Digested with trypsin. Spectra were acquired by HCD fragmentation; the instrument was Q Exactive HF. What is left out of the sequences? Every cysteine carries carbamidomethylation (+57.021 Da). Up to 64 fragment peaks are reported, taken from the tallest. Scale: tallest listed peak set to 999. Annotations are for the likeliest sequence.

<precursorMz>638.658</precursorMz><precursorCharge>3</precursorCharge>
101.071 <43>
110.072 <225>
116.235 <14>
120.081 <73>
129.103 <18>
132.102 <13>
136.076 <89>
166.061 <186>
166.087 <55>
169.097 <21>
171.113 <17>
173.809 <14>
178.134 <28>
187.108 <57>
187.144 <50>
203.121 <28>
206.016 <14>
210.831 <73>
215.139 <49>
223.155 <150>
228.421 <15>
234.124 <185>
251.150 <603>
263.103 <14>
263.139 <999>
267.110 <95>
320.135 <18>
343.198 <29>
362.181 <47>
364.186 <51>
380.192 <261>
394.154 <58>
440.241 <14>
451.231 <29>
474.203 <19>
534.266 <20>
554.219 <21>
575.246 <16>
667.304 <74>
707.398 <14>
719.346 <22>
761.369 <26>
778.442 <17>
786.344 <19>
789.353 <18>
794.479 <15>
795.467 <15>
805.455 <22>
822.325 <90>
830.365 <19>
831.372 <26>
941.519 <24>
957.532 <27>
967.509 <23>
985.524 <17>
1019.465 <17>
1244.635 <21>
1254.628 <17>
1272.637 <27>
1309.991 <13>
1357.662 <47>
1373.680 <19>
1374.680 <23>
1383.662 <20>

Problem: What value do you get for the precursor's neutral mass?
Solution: First m/z − 1.00728, then × 3: 1912.952 Da.

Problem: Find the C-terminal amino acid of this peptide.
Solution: F, phenylalanine.

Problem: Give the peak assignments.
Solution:
110.072,Imm-H
120.081,Imm-F
136.076,Imm-Y
166.087,y1
169.097,PA internal
187.144,LT-CO internal
215.139,LT internal
223.155,a2
251.150,b2
263.139,y2
267.110,HE internal
362.181,b3-H2O
364.186,y3
380.192,b3
440.241,PWR internal
451.231,b4
534.266,b5-H2O
667.304,b6
719.346,b12++
830.365,b7

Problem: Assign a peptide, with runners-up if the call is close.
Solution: LHEATDYPWRPALTPF - confident

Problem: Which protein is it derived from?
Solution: Laminin subunit gamma-1 (LAMC1, P11047), residues 627 to 642.

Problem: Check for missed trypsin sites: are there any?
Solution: None were missed.

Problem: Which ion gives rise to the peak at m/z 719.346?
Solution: Identity of m/z 719.346: b12++ - the first 12 residues (LHEATDYPWRPA), charge 2+.

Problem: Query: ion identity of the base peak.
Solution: Ion y2 is the peak at m/z 263.139: the last 2 residues (PF), charge 1+.